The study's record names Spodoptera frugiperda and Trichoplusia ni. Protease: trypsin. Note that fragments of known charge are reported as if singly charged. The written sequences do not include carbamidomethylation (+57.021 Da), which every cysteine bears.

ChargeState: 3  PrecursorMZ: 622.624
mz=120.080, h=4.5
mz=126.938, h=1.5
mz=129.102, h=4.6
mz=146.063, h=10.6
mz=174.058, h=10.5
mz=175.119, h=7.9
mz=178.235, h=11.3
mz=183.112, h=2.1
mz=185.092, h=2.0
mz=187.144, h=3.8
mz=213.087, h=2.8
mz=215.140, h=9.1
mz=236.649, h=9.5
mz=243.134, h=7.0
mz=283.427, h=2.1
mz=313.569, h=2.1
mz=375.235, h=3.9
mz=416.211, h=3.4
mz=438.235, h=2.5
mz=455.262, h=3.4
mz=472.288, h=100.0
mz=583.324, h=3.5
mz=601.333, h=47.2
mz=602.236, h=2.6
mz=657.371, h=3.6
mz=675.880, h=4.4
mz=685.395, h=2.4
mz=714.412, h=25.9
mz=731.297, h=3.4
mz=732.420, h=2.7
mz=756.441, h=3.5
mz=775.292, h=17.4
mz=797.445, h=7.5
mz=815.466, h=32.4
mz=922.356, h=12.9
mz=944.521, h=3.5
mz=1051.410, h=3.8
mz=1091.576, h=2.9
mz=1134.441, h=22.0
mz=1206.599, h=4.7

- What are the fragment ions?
  120.080 = F immonium; 146.063 = a1; 174.058 = b1; 175.119 = y1; 185.092 = int. PS; 187.144 = int. TL-CO; 215.140 = int. TL; 236.649 = y4 2+; 243.134 = int. LE; 375.235 = y3; 455.262 = y4-NH3; 472.288 = y4; 583.324 = y5-H2O; 601.333 = y5; 714.412 = y6; 775.292 = b6; 797.445 = y7-H2O; 815.466 = y7; 922.356 = b7; 944.521 = y8; 1051.410 = b8; 1091.576 = y9; 1134.441 = b9-H2O; 1206.599 = y10

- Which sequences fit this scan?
  [Acetyl]-MEDNKDFETLEPSLR
Confidence: firm, 99%

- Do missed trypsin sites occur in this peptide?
  Cleavage did not occur after K5; the total is 1.

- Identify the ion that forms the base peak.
  The annotation at m/z 472.288 is y4, which stands for the last 4 residues (PSLR), charge 1+.

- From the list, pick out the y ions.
  y1, y3, y4, y5, y6, y7, y8, y9 and y10.

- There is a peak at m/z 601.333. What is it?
  That's y5 at m/z 601.333, in other words the last 5 residues (EPSLR), charge 1+.